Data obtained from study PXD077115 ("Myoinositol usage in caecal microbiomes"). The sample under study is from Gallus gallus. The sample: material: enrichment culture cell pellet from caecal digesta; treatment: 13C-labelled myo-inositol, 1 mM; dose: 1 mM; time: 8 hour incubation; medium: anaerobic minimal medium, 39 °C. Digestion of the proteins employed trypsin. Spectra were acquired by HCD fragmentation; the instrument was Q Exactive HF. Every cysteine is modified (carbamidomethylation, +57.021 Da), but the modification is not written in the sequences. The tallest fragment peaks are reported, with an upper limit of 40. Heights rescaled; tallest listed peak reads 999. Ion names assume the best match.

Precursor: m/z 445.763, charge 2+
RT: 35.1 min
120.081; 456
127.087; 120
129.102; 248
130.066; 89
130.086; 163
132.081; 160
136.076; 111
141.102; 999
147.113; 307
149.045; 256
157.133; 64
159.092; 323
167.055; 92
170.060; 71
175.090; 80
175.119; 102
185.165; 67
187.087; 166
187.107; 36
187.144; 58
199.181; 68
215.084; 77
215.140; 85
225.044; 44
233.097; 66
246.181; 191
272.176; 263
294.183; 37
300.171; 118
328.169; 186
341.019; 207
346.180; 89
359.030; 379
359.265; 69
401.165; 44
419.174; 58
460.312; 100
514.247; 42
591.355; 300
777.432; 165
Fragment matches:
147.11 → y1
246.18 → y2
359.27 → y3
460.31 → y4
591.36 → y5
777.43 → y6
300.17 → b2
129.10 → y1-H2O
130.09 → y1-NH3
514.25 → b4-H2O
272.18 → a2
328.17 → internal-MTL-H2O
346.18 → internal-MTL
401.17 → internal-WMT-H2O
419.17 → internal-WMT
159.09 → imm. W
Best hit: LWMTLVK
Probability correct: 99%
Could also be: -
Mods: none
Theoretical neutral mass: 889.5095 Da
Explained intensity: 41%
Bonds covered: 6 of 6
Protein match: carnitine O-palmitoyltransferase (CPT1A, Q6B842)
Location: 149-155
Observed mass: 889.511 Da